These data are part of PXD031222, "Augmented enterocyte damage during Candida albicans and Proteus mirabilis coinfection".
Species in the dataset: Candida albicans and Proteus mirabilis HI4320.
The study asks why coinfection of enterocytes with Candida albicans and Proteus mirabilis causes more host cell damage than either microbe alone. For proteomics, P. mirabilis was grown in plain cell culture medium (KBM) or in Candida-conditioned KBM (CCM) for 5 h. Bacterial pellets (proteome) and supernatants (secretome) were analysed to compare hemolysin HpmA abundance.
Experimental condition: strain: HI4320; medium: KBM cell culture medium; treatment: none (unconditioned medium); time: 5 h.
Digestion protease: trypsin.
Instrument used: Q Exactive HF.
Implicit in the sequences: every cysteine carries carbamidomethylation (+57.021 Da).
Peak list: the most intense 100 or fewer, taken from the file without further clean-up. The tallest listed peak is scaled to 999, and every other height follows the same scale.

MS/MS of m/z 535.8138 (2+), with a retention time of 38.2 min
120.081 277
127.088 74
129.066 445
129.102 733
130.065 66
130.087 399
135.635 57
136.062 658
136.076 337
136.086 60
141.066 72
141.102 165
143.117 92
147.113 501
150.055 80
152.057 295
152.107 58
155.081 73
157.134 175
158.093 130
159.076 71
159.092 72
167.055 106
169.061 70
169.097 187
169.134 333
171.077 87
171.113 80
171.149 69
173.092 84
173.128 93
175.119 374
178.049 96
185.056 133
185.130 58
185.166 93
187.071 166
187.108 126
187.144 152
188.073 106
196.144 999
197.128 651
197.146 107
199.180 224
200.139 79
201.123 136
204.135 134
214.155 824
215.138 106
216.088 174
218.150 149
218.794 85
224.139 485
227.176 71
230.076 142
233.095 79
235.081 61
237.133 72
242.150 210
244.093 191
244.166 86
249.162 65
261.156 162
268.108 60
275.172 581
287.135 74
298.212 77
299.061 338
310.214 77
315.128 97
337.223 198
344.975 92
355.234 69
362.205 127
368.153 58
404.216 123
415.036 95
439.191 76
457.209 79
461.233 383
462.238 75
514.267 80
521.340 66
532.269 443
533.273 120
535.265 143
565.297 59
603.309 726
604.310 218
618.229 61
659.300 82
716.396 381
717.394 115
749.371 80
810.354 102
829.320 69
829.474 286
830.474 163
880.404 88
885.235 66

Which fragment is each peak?
- 129.10: y1-H2O+
- 130.09: y1-NH3+
- 147.11: y1+
- 200.14: y2-H2O+
- 201.12: y2-NH3+
- 214.16: a2+
- 218.15: y2+
- 224.14: b2-H2O+
- 242.15: b2+
- 244.09: GEG internal
- 275.17: y3+
- 298.21: IIA internal
- 315.13: AGEG internal
- 337.22: b3-H2O+
- 355.23: b3+
- 404.22: y4+
- 461.23: y5+
- 462.24: y5+ 13C
- 514.27: y6-H2O+
- 521.34: b5-H2O+
- 532.27: y6+
- 533.27: y6+ 13C
- 603.31: y7+
- 604.31: y7+ 13C
- 716.40: y8+
- 717.39: y8+ 13C
- 829.47: y9+
- 830.47: y9+ 13C

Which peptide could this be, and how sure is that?
1) QIIIAAGEGAK, 99%

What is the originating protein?
Alkyl hydroperoxide reductase subunit F (ahpF, B4ETU4, Proteus mirabilis), residues 496 to 506.

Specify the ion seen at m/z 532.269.
What appears at m/z 532.269 is y6+, namely the last 6 residues (AGEGAK), charge 1+.

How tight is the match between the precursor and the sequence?
m/z (calc) = 535.8139; error = -0.1 ppm.

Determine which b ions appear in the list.
b2 and b3.